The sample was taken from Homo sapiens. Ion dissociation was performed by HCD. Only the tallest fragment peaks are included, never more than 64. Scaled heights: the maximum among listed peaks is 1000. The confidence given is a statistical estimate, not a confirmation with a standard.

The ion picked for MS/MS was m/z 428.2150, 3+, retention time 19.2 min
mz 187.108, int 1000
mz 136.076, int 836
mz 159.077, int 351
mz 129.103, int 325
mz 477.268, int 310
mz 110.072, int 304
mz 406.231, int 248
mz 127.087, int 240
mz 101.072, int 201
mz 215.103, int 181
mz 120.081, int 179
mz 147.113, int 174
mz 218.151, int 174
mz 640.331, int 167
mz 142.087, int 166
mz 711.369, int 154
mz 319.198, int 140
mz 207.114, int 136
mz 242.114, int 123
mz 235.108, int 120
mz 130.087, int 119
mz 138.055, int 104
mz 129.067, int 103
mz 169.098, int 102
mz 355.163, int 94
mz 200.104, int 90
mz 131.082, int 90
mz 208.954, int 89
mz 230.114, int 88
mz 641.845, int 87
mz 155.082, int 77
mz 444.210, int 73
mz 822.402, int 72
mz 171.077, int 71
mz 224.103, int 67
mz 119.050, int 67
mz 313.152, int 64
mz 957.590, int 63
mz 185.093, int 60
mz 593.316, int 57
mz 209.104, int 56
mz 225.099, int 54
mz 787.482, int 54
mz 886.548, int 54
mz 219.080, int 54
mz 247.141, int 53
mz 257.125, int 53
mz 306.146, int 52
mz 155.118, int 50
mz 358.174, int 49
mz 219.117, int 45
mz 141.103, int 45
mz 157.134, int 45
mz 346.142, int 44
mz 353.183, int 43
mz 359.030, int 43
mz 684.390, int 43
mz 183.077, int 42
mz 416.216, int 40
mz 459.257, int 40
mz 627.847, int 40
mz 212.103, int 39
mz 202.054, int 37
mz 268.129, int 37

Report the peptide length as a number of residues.
13 residues long.

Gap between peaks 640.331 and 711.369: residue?
Gap of 71.038 observed, consistent with residue mass 71.037 for alanine (A).

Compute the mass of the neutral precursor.
In daltons, 1281.623, from (m/z − 1.00728) × 3.

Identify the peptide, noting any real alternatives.
DVTGAQAYASTAK (99%)

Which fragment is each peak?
{"imm. Q": 101.072, "int(GA)": 129.067, "y1-H2O": 129.103, "y1-NH3": 130.087, "int(TG-CO)": 131.082, "imm. Y": 136.076, "y1": 147.113, "int(TG)": 159.077, "a2": 187.108, "int(AQ)": 200.104, "int(AY-CO)": 207.114, "int(TGA-H2O)": 212.103, "b2": 215.103, "y2": 218.151, "int(TGA)": 230.114, "int(AY)": 235.108, "int(GAQ)": 257.125, "int(AYA)": 306.146, "y3": 319.198, "b4-H2O": 355.163, "int(TGAQ)": 358.174, "y4": 406.231, "a5": 416.216, "b5": 444.210, "y5-H2O": 459.257, "y5": 477.268, "y6": 640.331, "y7": 711.369, "y8-NH3": 822.402}

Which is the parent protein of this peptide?
Interferon-induced transmembrane protein 2 (IFITM2, Q01629), residues 91 to 103 (other genes whose proteins hold it: 2).

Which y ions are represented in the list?
y1, y2, y3, y4, y5, y6 and y7.

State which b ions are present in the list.
b2 and b5.

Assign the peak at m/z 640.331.
Identity of m/z 640.331: y6 - the last 6 residues (YASTAK), charge 1+.